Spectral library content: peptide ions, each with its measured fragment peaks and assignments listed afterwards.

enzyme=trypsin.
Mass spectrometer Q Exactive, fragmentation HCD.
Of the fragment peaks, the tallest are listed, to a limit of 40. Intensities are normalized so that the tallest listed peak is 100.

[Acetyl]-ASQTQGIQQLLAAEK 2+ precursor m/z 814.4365
114.05	30	b1
117.20	29	?
126.41	25	?
127.05	28	?
131.66	31	?
141.65	26	?
163.11	100	?
180.84	29	?
210.02	55	?
216.10	70	SQ internal
347.19	42	y3
374.28	29	?
418.23	77	y4
430.19	34	b4
531.31	38	y5
615.28	53	b6
772.46	39	y7
900.52	57	y8
1070.62	70	y10
1116.31	33	?
1299.70	46	y12
1528.02	35	?
Est. probability: 99%